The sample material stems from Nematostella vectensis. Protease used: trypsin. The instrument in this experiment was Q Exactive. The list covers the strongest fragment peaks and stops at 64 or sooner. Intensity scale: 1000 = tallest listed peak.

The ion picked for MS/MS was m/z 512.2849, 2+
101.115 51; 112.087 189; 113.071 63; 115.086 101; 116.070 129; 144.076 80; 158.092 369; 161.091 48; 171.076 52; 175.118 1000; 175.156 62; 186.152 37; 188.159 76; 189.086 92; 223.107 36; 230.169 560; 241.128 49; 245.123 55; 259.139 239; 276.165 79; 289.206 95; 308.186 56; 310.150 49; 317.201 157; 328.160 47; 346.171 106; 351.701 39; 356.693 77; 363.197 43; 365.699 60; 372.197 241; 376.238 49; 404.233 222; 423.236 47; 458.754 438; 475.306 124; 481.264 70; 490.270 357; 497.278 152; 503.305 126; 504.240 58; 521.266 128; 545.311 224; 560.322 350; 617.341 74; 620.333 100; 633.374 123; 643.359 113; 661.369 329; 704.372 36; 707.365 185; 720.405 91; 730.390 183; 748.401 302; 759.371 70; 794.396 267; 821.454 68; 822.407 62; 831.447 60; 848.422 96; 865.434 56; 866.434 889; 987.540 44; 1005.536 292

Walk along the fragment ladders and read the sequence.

Neutral mass 1022.555 Da (precursor m/z 512.2849, 2+).

Series: y; read from: C-terminus; start: water plus a proton (19.018):
y1 175.118: +156.100 = R
y2 276.165: +101.047 = T
y3 363.197: +87.032 = S
y5 521.266: +158.069 = perhaps A + S, or G + T (order unknown)
y6 620.333: +99.067 = V
y7 707.365: +87.032 = S
What remains between the final y ion and the whole peptide (MH+)? 316.20 = S with the terminal +229.16

b ions, from the N-terminus, starting at a proton (1.007):
b1 317.201: +316.194 = S with the terminal +229.16
b2 404.233: +87.032 = S
b3 503.305: +99.072 = V
b4 560.322: +57.017 = G
b5 661.369: +101.047 = T
b6 748.401: +87.032 = S
Step from the final b ion to the whole peptide (MH+ - H2O): 257.15 = perhaps R + T (order unknown)

Calculated mass 1022.556 Da; matched peptide (tmt)-SSVGTSTR.

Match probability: 0.99
Fragment assignments: imm. R-17 112.087, y1-17 158.092, int TS-28 161.091, int TS-18 171.076, y1 175.118, int TS 189.086, intact tag 230.169, y2-17 259.139, y2 276.165, a1 289.206, b1 317.201, y3-17 346.171, y3 363.197, a2 376.238, b2 404.233, a3 475.306, b3 503.305, y5-17 504.240, y5 521.266, b4 560.322, y6 620.333, a5 633.374, b5-18 643.359, b5 661.369, y7 707.365, a6 720.405, b6-18 730.390, b6 748.401